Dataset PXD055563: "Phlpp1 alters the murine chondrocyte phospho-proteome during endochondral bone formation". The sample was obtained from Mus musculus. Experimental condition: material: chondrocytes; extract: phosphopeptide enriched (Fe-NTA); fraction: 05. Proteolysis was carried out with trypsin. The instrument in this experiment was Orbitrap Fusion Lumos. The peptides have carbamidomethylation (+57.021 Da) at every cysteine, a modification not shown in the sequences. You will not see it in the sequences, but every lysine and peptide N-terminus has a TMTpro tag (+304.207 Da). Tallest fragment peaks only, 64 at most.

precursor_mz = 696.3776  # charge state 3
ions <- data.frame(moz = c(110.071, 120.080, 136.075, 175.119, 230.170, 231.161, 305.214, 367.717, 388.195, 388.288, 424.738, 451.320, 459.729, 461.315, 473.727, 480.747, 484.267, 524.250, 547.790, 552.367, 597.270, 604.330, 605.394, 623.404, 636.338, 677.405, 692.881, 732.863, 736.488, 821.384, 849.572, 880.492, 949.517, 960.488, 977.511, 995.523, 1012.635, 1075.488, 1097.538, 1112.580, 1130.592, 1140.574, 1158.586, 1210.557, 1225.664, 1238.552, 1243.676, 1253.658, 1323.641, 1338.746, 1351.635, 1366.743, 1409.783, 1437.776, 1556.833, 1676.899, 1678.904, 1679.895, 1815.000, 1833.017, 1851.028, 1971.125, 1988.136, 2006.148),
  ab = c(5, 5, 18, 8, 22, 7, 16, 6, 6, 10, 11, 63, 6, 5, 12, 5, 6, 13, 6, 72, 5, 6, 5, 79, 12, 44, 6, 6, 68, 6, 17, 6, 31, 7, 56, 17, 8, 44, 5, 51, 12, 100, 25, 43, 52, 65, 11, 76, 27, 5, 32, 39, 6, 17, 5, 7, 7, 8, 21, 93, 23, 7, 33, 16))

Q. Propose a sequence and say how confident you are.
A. RFS[Phospho]GNEYILATK
Chance of being right: 0.99
Alternatives: nothing close

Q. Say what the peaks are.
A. imm F (120.08), imm Y (136.08), b(1)++ (231.16), cleaved tag (305.21), b(4)-H3PO4++ (367.72), b(3)++ (388.20), b(5)-H3PO4++ (424.74), y(1) (451.32), b(1) (461.32), b(5)++ (473.73), y(2) (552.37), y(3)-H2O (605.39), y(3) (623.40), b(3)-H3PO4 (677.41), b(9)++ (732.86), y(4) (736.49), y(5) (849.57), b(6)-H3PO4 (977.51), y(6) (1012.64), b(6) (1075.49), b(7)-H3PO4 (1140.57), a(7) (1210.56), b(7) (1238.55), b(8)-H3PO4 (1253.66), a(8) (1323.64), b(8) (1351.64), b(9)-H3PO4 (1366.74), b(10)-H3PO4 (1437.78)

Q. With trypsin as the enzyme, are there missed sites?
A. Total missed: 1 (after R1).